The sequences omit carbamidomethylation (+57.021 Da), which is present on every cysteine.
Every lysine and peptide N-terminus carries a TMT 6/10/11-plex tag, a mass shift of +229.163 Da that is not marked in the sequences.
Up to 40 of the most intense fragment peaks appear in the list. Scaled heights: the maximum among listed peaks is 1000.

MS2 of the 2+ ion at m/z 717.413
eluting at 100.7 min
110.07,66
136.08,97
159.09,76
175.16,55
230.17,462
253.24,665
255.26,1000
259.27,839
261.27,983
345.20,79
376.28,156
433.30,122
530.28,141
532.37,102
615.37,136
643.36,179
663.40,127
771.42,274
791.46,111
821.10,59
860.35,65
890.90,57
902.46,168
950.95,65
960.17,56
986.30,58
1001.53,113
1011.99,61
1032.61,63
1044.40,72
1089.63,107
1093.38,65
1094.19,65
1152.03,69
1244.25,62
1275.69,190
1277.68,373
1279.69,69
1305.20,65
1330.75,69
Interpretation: DGAGIQMVGK - very strong
Chemical formula: C56[13C]8H110N14[15N]2O18S
Calculated monoisotopic mass: 1432.8114 Da
Matched intensity: 31%
Source protein: Collagen, type V/XI/XXIV/XXVII, alpha (MGAL_10B040765, A0A8B6G747)
Residues: 97-106
Protein's organism: Mytilus galloprovincialis
Assignments: whole tag 230.17, b1 345.20, y1 376.28, y2 433.30, b4 530.28, y3 532.37, a5 615.37, b5 643.36, y4 663.40, b6 771.42, y5 791.46, b7 902.46, b8 1001.53, y8 1032.61, y9 1089.63

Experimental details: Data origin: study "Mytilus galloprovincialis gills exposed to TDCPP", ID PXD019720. The sample was sourced from Mytilus galloprovincialis. Sample details: run type: fraction series; material: gills; mixed conditions: control, solvent control (acetone) and TDCPP 10 µg/L at 7 and 28 days; extract: high pH reversed-phase peptide fraction; fraction: fraction 5. Proteins were digested with trypsin. Mass spectrometer: LTQ Orbitrap Elite.